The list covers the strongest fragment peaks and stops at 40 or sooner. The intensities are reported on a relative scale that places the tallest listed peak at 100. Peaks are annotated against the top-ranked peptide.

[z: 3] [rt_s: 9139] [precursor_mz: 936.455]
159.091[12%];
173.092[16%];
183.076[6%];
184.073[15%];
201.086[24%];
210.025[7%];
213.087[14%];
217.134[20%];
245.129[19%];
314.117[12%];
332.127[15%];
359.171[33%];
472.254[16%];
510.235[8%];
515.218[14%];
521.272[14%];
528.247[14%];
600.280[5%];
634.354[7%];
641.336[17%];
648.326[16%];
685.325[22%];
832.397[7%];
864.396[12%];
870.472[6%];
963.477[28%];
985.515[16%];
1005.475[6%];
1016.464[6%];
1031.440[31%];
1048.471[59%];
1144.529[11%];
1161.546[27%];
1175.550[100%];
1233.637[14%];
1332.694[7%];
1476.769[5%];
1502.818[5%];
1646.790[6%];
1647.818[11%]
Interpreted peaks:
m/z 648.326: y5
m/z 864.396: y7 +SE
m/z 963.477: y8 +V
m/z 1175.550: y10 +PD
m/z 1646.790: y14
m/z 515.218: b4
m/z 685.325: b6 +GI
m/z 832.397: b7 +F
m/z 1048.471: b9 +TD
m/z 1161.546: b10 +I
m/z 1031.440: b9-NH3
m/z 1144.529: b10-NH3
m/z 173.092: int. AE-CO
m/z 183.076: int. AE-H2O
m/z 201.086: int. AE
m/z 213.087: int. PD
m/z 217.134: int. PF-CO
m/z 245.129: int. PF
m/z 359.171: int. PFN
m/z 472.254: int. IPFN
m/z 159.091: imm(W)
First choice: [+43.0058]-RAEDGIFTDIPFNIPDVSEMGVWR [very weak]
Observed mass: 2806.343 Da

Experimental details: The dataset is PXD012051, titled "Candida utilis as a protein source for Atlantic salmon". The sample material stems from Salmo salar. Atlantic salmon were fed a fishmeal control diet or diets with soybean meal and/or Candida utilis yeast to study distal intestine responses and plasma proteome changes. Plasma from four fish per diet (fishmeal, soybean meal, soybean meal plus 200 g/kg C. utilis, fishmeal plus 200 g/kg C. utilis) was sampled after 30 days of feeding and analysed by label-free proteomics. Experimental condition: material: blood plasma. The proteins underwent trypsin digestion. The instrument was Q Exactive.